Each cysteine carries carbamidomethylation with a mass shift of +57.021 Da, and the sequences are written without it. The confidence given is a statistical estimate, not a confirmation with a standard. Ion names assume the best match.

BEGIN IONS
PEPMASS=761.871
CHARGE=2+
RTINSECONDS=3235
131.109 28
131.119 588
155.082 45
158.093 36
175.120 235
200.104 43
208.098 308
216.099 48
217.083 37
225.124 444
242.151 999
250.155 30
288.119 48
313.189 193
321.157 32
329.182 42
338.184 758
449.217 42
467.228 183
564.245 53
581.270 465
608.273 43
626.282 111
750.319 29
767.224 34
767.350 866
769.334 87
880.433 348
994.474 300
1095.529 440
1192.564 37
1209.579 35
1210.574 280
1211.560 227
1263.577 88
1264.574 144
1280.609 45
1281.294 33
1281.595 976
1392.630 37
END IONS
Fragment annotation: 242.151 b(2), 1281.595 y(10), 767.350 y(5), 338.184 y(2), 581.270 y(4), 225.124 b(2)-17, 1095.529 y(8), 880.433 y(6), 994.474 y(7), 175.120 y(1), 313.189 b(3), 467.228 y(3), 1264.574 y(10)-17, 626.282 b(6)-17, 1263.577 y(10)-18, 564.245 y(4)-17, 288.119 int. AN[Deamidated]T, 216.099 int. TN, 200.104 int. QA, 449.217 y(3)-18, 329.182 int. TNL, 1392.630 y(11)-17, 217.083 int. N[Deamidated]T, 158.093 y(1)-17, 321.157 y(2)-17, 750.319 y(5)-17
First choice: LQAN[Deamidated]TNLWNEYR
Estimated confidence: very strong
Mods: deamidation on N4 | Elemental formula: C67H99N19O22 | Protein match: EPM2A-interacting protein 1 (EPM2AIP1, Q7L775) | Protein positions: 510-521 | Precursor neutral mass: 1521.727 Da | Order not fixed by the main ion series: L1-Q2

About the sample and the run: The sample was obtained from Homo sapiens. Protein cleavage by trypsin. Fragmentation | HCD.